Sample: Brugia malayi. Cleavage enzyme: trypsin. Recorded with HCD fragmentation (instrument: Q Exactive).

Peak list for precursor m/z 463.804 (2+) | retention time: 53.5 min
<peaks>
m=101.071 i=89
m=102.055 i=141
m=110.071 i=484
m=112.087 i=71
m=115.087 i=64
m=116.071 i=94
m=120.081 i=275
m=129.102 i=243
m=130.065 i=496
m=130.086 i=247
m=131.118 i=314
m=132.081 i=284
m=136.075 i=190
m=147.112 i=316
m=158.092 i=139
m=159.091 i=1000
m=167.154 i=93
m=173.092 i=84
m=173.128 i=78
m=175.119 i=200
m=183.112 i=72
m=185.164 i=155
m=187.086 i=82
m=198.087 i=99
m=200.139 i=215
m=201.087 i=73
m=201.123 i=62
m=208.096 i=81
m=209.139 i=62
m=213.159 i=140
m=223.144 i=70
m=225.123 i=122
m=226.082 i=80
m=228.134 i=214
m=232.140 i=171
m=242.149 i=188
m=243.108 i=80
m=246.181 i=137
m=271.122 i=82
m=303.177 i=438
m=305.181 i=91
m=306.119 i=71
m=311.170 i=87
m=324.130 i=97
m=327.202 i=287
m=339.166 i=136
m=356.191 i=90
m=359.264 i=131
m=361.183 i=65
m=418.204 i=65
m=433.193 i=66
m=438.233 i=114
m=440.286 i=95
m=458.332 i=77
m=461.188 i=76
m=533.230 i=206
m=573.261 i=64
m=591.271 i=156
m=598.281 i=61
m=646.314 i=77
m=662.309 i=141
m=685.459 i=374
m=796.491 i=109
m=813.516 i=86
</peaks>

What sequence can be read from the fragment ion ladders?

Precursor m/z 463.804 at 2+ works out to 925.593 Da neutral mass.

Take water plus a proton (19.018) as the start and read the y series from the C-terminus:
y1 147.112: +128.094 = K
y2 246.181: +99.069 = V
y3 359.264: +113.083 = L/I
y4 458.332: +99.068 = V
y6 685.459: +227.127 = a gap (could be A + R, or L/I + N, or Q + V, in either order)
y7 813.516: +128.057 = Q
What is left from the last y ion to MH+: 113.08 = L/I

Take a proton (1.007) as the start and read the b series from the N-terminus:
b2 242.149: +241.142 = a gap (could be L/I + Q, in either order)
b3 356.191: +114.042 = N

b 356.191 plus y 458.332 differs from the neutral mass plus two protons by 113.08 = L/I

The peptide LQNLVLVK is the match, with a theoretical mass of 925.596 Da. Note that the steps do not separate L from I.

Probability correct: 99%
Fragment matches: 101.071 is imm. Q, 129.102 is y(1)-18, 130.086 is y(1)-17, 147.112 is y(1), 225.123 is b(2)-17, 242.149 is b(2), 246.181 is y(2), 339.166 is b(3)-17, 356.191 is b(3), 359.264 is y(3), 458.332 is y(4), 685.459 is y(6), 796.491 is y(7)-17, 813.516 is y(7)
Likely co-fragmented peptide: GEHHVADSWWIDDQR, charge 4, m/z 463.46; its peaks: 175.119 is y(1), 303.177 is y(2), 324.130 is b(3), 418.204 is y(3), 461.188 is b(4), 533.230 is y(4), 646.314 is y(5)